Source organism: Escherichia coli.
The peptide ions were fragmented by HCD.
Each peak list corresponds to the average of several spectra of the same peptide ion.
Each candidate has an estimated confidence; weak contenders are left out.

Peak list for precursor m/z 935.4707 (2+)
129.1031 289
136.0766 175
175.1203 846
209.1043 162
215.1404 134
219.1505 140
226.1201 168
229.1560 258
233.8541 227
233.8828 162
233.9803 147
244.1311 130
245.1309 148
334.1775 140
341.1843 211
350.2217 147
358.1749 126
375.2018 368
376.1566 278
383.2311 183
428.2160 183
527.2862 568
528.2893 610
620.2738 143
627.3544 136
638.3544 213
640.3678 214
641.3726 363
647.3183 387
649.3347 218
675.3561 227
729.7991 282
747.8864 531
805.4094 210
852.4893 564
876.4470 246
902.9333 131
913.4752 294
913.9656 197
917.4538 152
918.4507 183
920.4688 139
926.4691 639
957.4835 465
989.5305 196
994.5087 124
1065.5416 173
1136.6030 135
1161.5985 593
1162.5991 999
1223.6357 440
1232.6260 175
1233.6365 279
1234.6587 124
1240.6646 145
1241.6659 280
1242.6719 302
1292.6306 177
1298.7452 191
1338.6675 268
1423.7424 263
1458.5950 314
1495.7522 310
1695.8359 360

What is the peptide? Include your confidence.
- VFERDSFLASLTEAER 0.99

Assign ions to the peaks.
| m/z | ion |
|---|---|
| 175.1203 | y1 |
| 219.1505 | a2 |
| 358.1749 | b3-H2O |
| 375.2018 | y3 |
| 647.3183 | b5 |
| 747.8864 | y13^2+ |
| 805.4094 | y7 |
| 876.4470 | y8 |
| 926.4691 | precursor-H2O^2+ |
| 989.5305 | y9 |
| 994.5087 | b8 |
| 1065.5416 | b9 |
| 1136.6030 | y10 |
| 1223.6357 | y11 |
| 1338.6675 | y12 |
| 1495.7522 | b13 |
| 1695.8359 | b15 |

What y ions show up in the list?
y1, y3, y7, y8, y9, y10, y11, y12 and y13.

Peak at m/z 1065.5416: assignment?
m/z 1065.5416 corresponds to b9, i.e. the first 9 residues (VFERDSFLA), charge 1+.

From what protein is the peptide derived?
Stringent starvation protein A (sspA, P0ACA3), residues 190 to 205.

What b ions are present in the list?
b5, b8, b9, b13 and b15.